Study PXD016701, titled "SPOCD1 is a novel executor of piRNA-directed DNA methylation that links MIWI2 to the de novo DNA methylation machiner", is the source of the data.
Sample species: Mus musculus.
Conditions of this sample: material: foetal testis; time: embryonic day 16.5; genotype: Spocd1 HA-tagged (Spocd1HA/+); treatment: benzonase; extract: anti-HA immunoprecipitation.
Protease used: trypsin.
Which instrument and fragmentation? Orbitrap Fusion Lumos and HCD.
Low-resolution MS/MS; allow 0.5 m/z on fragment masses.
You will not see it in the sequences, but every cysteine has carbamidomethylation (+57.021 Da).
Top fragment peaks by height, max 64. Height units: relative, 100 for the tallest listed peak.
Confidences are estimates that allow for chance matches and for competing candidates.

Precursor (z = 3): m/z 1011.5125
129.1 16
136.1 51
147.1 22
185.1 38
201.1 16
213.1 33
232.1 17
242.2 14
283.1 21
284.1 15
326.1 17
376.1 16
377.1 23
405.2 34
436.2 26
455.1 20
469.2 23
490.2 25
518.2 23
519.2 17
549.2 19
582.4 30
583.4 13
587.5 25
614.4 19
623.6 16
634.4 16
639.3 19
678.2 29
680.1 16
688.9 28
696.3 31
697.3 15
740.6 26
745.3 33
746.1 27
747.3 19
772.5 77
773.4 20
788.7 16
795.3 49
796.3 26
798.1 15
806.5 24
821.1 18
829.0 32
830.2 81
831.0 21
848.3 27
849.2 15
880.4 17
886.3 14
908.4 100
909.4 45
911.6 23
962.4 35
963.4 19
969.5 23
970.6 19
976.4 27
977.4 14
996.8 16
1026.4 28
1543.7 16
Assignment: VLTSEQHIPVSANLPSGYLGYQELGM(+15.99)GR
Certainty: 99%
Mods: oxidation on M26 | Chemical formula: C133H210N36O43S | Explained intensity: 44% | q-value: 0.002 | Taxon: Mus musculus | Neutral mass: 3031.516 Da | Stretches of unproven order: V1-L2, T3-S4, E5-H7, P9-A12, P15-L19, G25-M26, G27-R28
Annotation:
129.1 16 unknown
136.1 51 imm Y
147.1 22 unknown
185.1 38 a2
201.1 16 b4(2+)
213.1 33 b2
232.1 17 y2
242.2 14 unknown
283.1 21 unknown
284.1 15 unknown
326.1 17 unknown
376.1 16 unknown
377.1 23 unknown
405.2 34 unknown
436.2 26 y4
455.1 20 unknown
469.2 23 unknown
490.2 25 unknown
518.2 23 unknown
519.2 17 unknown
549.2 19 y5
582.4 30 unknown
583.4 13 unknown
587.5 25 unknown
614.4 19 unknown
623.6 16 unknown
634.4 16 unknown
639.3 19 unknown
678.2 29 y6
680.1 16 unknown
688.9 28 b13(2+)
696.3 31 unknown
697.3 15 unknown
740.6 26 unknown
745.3 33 b14(2+)
746.1 27 unknown
747.3 19 unknown
772.5 77 y14(2+)
773.4 20 unknown
788.7 16 unknown
795.3 49 b7
796.3 26 b7 iso1
798.1 15 unknown
806.5 24 y7
821.1 18 unknown
829.0 32 y15(2+)
830.2 81 unknown
831.0 21 unknown
848.3 27 unknown
849.2 15 unknown
880.4 17 a8
886.3 14 y16(2+)
908.4 100 b8
909.4 45 b8 iso1
911.6 23 unknown
962.4 35 unknown
963.4 19 unknown
969.5 23 y8
970.6 19 unknown
976.4 27 unknown
977.4 14 unknown
996.8 16 unknown
1026.4 28 y9
1543.7 16 y14